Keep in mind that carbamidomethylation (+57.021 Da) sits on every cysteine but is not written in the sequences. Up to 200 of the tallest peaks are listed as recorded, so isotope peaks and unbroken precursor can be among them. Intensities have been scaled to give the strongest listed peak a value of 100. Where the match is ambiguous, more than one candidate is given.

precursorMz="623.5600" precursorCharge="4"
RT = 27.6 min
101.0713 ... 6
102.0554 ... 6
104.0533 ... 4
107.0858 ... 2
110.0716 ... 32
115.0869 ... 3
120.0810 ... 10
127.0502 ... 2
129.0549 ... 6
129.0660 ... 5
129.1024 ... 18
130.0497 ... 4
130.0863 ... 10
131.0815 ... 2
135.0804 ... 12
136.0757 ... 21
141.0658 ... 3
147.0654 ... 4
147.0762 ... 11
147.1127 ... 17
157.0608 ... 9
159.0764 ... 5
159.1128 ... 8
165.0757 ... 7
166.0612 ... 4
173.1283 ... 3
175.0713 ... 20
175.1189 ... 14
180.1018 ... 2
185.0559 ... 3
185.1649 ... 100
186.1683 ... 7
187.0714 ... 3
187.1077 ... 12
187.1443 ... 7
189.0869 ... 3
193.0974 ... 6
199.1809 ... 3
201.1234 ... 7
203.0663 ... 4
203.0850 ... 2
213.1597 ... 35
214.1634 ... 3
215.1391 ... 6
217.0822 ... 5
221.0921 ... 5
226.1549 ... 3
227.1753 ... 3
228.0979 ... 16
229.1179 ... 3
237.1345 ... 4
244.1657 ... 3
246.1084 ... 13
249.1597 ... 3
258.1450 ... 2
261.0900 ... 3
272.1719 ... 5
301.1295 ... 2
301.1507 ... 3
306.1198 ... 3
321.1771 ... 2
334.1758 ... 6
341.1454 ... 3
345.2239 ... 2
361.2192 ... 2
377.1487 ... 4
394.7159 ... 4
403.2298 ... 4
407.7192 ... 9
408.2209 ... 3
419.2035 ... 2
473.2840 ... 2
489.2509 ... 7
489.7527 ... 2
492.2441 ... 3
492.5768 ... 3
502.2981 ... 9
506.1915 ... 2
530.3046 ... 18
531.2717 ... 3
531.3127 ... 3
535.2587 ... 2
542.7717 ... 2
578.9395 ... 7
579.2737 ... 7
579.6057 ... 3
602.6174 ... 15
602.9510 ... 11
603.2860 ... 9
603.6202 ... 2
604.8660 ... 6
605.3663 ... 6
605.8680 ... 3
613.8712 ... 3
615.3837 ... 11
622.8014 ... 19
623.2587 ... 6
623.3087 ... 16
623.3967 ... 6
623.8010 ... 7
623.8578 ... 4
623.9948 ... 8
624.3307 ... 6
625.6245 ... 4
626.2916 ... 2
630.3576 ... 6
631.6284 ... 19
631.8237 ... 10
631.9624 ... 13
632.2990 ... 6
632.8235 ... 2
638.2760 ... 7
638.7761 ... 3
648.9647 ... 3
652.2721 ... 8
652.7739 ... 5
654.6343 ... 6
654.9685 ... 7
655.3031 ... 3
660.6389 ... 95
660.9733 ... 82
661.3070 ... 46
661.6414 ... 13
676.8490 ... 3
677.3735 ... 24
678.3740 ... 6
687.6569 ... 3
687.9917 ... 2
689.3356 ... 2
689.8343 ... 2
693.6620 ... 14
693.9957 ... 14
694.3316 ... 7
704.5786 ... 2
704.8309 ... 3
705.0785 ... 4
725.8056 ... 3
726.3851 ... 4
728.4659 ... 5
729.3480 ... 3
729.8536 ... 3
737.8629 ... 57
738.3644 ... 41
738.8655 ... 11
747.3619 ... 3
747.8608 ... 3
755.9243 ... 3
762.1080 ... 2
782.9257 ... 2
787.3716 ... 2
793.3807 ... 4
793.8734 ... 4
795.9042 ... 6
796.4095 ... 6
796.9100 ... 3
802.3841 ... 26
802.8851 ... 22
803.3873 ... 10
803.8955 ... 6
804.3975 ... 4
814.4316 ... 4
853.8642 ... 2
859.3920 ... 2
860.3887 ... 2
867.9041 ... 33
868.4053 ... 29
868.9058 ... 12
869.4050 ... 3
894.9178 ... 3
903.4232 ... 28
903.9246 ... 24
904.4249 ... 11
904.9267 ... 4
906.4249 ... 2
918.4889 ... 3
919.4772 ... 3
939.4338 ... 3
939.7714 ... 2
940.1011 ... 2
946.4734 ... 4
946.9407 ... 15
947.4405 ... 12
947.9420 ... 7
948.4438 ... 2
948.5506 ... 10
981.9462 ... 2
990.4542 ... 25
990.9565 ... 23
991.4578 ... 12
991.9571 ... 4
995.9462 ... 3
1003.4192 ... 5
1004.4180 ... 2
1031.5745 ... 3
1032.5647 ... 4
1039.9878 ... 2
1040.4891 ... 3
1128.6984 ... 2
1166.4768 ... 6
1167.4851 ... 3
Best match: NGKIVSSAMEPDREYHFGQAVR (near certain)
Mods: none; Chemical formula: C107H167N33O34S; Theoretical neutral mass: 2490.2074 Da; Error: +1.4 ppm; Matched intensity: 71%; Bond coverage: 16 of 21; Protein match: Complement factor H (CFH, P08603); Protein positions: 154-175
Fragment matches:
immonium Q	101.07
immonium E	102.06
immonium M	104.05
immonium H	110.07
immonium F	120.08
int(SA-CO)	131.08
immonium Y	136.08
int(SA-H2O)	141.07
int(SS-CO)	147.08
int(SS-H2O)	157.06
int(SA)	159.08
int(VS-CO)	159.11
int(SS)	175.07
y(1)	175.12
int(IV-CO)	185.16
int(IV-CO) 13C	186.17
int(VS)	187.11
int(AM)	203.09
int(IV)	213.16
int(IV) 13C	214.16
int(SSA-H2O)	228.10
int(SSA)	246.11
int(ME)	261.09
a(3)	272.17
int(YH)	301.13
y(3)	345.22
int(SSAM)	377.15
y(7)++	407.72
y(7)++ 13C	408.22
y(4)	473.28
y(8)++	489.25
y(8)++ 13C	489.75
y(12)+++	492.24
y(12)+++ 13C	492.58
y(5)	530.30
y(5) 13C	531.31
y(13)+++	535.26
y(14)+++	578.94
y(14)+++ 13C	579.27
y(14)+++ 13C2	579.61
y(15)+++	602.62
y(15)+++ 13C	602.95
y(15)+++ 13C2	603.29
y(15)+++ 13C3	603.62
y(16)+++	631.63
y(10)++	631.82
y(16)+++ 13C	631.96
y(16)+++ 13C2	632.30
y(17)+++	660.64
y(17)+++ 13C	660.97
y(17)+++ 13C2	661.31
y(17)+++ 13C3	661.64
y(6)	677.37
y(6) 13C	678.37
y(11)++	689.34
y(11)++ 13C	689.83
y(18)+++	693.66
y(18)+++ 13C	694.00
y(18)+++ 13C2	694.33
y(12)-NH3++	729.35
y(12)-NH3++ 13C	729.85
y(12)++	737.86
y(12)++ 13C	738.36
y(12)++ 13C2	738.87
y(13)-H2O++	793.38
y(13)++	802.38
y(13)++ 13C	802.89
y(13)++ 13C2	803.39
y(13)++ 13C3	803.90
y(7)	814.43
y(14)-NH3++	859.39
y(14)++	867.90
y(14)++ 13C	868.41
y(14)++ 13C2	868.91
y(14)++ 13C3	869.41
y(15)-NH3++	894.92
y(15)++	903.42
y(15)++ 13C	903.92
y(15)++ 13C2	904.42
y(15)++ 13C3	904.93
y(16)++	946.94
y(16)++ 13C	947.44
y(16)++ 13C2	947.94
y(16)++ 13C3	948.44
y(17)-NH3++	981.95
y(17)++	990.45
y(17)++ 13C	990.96
y(17)++ 13C2	991.46
y(17)++ 13C3	991.96
y(18)++	1039.99
y(18)++ 13C	1040.49

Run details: The sample material stems from Homo sapiens. The sample: material: blood plasma; clinical group: obesity; extract: undepleted plasma digest. The peptide ions were fragmented by HCD.